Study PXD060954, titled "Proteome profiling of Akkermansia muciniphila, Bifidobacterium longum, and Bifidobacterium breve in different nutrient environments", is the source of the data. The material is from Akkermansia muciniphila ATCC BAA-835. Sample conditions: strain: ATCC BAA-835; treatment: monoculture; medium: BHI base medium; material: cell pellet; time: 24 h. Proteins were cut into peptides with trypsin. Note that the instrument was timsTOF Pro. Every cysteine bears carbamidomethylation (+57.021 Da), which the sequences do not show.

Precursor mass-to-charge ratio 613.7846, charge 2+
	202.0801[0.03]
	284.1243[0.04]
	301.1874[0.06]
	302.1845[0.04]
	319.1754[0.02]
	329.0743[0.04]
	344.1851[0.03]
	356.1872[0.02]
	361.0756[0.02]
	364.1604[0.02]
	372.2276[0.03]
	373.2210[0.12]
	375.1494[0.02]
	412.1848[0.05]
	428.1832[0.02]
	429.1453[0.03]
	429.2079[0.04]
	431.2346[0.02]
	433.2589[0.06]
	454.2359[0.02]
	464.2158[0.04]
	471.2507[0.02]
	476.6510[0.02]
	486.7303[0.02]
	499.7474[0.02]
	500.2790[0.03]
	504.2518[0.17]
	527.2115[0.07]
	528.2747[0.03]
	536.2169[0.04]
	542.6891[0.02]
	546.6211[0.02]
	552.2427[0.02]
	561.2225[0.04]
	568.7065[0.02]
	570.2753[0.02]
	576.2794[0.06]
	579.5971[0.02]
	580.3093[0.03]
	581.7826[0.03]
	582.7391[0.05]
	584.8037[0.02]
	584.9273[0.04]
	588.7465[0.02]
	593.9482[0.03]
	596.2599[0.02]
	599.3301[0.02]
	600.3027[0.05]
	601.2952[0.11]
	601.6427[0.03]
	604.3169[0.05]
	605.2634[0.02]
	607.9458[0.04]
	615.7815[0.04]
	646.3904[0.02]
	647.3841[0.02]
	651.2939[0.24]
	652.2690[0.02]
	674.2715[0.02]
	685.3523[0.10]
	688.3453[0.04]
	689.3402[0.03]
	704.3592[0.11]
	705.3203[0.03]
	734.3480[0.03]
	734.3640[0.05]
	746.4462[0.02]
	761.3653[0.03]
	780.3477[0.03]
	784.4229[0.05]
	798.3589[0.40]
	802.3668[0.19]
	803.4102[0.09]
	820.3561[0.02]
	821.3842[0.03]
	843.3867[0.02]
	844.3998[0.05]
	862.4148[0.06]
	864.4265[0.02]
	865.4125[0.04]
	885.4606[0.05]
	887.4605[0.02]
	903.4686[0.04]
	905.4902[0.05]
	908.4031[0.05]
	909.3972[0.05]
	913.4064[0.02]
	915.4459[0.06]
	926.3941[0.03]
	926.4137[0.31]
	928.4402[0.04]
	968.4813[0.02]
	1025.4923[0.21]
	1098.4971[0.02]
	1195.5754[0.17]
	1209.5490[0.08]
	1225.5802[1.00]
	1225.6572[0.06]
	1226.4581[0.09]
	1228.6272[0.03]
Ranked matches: {"SNVQFM[+15.9949]MPTR": "95%"}
Modified residues: oxidation on M6
Formula: C51H83N15O16S2
Calculated monoisotopic mass: 1225.5584 Da
Intensity explained: 31%
Cleavages seen: 7 of 9
Ion assignments:
y(3) 373.22
y(4) 504.25
y(5) 651.29
y(6) 798.36
y(7) 926.41
y(8) 1025.49
y(9)++ 570.28
b(2) 202.08
b(4) 429.21
b(5) 576.28
y(3)-NH3 356.19
y(6)-CH4SO 734.36
y(6)-H2O 780.35
y(7)-H2O 908.40
y(7)-NH3 909.40
b(3)-NH3 284.12
b(4)-NH3 412.18
precursor-CH4SO++ 581.78
precursor-NH3++ 605.26